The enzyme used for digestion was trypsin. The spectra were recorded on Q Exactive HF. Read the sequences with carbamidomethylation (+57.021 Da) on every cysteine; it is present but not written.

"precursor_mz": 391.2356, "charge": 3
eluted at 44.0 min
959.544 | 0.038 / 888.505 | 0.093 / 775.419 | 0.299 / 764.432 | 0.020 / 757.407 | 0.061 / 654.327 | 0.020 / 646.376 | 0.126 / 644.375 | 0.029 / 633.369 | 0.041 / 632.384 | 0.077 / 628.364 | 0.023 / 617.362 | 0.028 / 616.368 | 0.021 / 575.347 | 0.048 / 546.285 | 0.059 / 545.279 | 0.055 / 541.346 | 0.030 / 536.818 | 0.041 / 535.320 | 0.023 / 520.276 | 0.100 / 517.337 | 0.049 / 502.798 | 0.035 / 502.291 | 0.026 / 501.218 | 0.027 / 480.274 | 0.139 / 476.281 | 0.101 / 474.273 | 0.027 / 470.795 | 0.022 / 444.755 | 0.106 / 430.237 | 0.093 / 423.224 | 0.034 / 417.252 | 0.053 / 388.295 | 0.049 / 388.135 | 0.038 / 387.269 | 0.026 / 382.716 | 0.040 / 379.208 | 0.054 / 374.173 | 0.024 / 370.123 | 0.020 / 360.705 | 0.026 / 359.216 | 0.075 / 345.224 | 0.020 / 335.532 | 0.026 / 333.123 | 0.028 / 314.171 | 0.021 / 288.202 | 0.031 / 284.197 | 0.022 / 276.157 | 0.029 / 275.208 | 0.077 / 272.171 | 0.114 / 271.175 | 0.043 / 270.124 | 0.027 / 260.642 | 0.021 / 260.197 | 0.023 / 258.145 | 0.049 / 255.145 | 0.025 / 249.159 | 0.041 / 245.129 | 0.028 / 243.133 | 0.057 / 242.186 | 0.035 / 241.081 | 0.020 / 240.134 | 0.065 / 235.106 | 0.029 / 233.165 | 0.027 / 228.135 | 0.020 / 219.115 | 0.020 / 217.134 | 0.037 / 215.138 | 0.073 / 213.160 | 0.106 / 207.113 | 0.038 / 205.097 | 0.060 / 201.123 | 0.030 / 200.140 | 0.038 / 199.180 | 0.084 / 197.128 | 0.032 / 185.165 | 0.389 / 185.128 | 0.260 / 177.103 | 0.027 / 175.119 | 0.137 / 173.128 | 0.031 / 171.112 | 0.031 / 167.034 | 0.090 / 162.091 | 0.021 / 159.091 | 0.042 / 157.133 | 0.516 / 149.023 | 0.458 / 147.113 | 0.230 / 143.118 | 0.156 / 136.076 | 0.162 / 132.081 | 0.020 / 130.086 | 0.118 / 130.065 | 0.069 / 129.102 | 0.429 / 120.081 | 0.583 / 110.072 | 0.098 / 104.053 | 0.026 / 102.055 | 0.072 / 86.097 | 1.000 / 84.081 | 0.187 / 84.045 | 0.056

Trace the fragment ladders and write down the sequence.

With m/z 391.2356 and charge 3+, the precursor has a neutral mass of 1170.685 Da.

y series read C-terminus first; origin at water plus a proton (19.018):
y1 147.113: +128.095 = K
y2 275.208: +128.095 = K
y3 388.295: +113.087 = L/I
y4 517.337: +129.042 = E
y5 646.376: +129.039 = E
y6 775.419: +129.043 = E
y7 888.505: +113.086 = L/I
y8 959.544: +71.039 = A
The last y ion falls 212.15 short of MH+, which corresponds to possibly L/I + V (order not shown)

b series read N-terminus first; origin at a proton (1.007):
b2 213.160: +212.153 = possibly L/I + V (order not shown)
b3 284.197: +71.037 = A

What the steps support is <212.153>ALEEELKK; they leave the rest open. Read L as L or I.

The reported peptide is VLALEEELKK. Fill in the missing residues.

212.153 Da is VL, whose residues add up to 212.152.
Its calculated mass is 1170.686 Da, and the precursor gives 1170.685.

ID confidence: 99%
Explained peaks: 86.097 = immonium L/I; 129.102 = y1-H2O; 185.165 = a2; 775.419 = y6; 147.113 = y1; 84.081 = immonium K-NH3; 480.274 = y8^2; 646.376 = y5; 130.086 = y1-NH3; 444.755 = y7^2; 213.160 = b2; 888.505 = y7; 275.208 = y2; 102.055 = immonium E; 757.407 = y6-H2O; 84.045 = immonium E-H2O; 379.208 = y6-H2O^2; 388.295 = y3; 517.337 = y4; 536.818 = y9^2; 959.544 = y8; 388.135 = int. EEE; 501.218 = int. LEEE; 628.364 = y5-H2O; 284.197 = b3; 314.171 = int. ALE; 370.123 = int. EEE-H2O